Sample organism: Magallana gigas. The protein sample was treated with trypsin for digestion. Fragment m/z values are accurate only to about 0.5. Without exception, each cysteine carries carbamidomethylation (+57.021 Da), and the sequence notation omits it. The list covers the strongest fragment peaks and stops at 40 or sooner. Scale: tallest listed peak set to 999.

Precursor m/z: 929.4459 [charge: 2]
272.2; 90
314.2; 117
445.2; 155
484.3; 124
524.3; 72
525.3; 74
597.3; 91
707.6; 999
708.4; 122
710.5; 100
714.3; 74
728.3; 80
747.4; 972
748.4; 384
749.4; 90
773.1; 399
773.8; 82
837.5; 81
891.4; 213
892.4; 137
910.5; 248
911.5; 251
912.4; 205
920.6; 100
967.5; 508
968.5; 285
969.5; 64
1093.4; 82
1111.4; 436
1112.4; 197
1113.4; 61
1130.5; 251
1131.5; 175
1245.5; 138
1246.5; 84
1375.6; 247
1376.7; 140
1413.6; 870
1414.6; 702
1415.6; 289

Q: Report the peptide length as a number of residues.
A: Residue count: 17.

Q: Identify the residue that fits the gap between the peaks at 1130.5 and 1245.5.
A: That is a gap of 115.0, so it matches aspartate (D) (residue mass 115.0).

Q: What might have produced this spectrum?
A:
* LAEMPADYGYPAYLGAR, 99%

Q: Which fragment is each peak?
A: b3 at 314.2, b4 at 445.2, y9++ at 484.3, b5-H2O at 524.3, b5-NH3 at 525.3, y13++ at 707.6, b7 at 728.3, y7 at 747.4, y7 isotope at 748.4, y14++ at 773.1, y15++ at 837.5, b8 at 891.4, b8 isotope at 892.4, y8 at 910.5, p-H2O++ at 920.6, y9 at 967.5, y9 isotope at 968.5, b10-H2O at 1093.4, b10 at 1111.4, b10 isotope at 1112.4, y10 at 1130.5, y10 isotope at 1131.5, y11 at 1245.5, y11 isotope at 1246.5, y13 at 1413.6, y13 isotope at 1414.6